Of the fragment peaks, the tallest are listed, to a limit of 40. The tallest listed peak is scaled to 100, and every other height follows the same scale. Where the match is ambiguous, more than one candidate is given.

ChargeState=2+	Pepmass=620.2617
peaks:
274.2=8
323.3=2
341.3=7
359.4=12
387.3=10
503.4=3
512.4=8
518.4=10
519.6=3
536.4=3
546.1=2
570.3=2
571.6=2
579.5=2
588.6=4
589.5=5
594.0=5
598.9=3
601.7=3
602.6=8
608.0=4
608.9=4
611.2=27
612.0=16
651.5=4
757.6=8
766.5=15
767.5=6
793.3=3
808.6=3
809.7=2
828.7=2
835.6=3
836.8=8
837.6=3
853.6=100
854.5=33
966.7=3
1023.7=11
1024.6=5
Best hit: TDGISDDDM(ox)VR
Conf.: almost certain, 99%
Other possibilities: none
Chemical formula: C47H78N14O23S
Calculated mass: 1238.5085 Da
Precursor mass error: +0.3 ppm
Explained intensity: 72%
Cleavages seen: 5 of 10
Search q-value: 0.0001
Protein match: Ribulose bisphosphate carboxylase/oxygenase activase, chloroplastic (SELMODRAFT_268623, D8SHC1)
Taxon: Selaginella moellendorffii
Neutral mass: 1238.509 Da
Residues the ladder does not order: T1-D2, G3-I4, D8-R11
Peak annotations: 274.2: b3 or y2, 359.4: a4, 387.3: b4, 512.4: y9 2+, 518.4: y4-H2O, 519.6: y4-H2O 13C, 536.4: y4, 589.5: b6, 611.2: p-H2O 2+, 651.5: y5, 766.5: y6, 767.5: y6 13C, 835.6: y7-H2O, 853.6: y7, 854.5: y7 13C, 1023.7: y9, 1024.6: y9 13C

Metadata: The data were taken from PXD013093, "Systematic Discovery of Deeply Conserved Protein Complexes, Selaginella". The sample derives from Selaginella moellendorffii. The sample: run type: fraction series; material: green tissue; extract: native protein extract, size exclusion chromatography; fraction: SEC fraction 20. Protein cleavage by trypsin. Instrument | Orbitrap Fusion Lumos. Expect fragment mass errors of up to 0.5 m/z.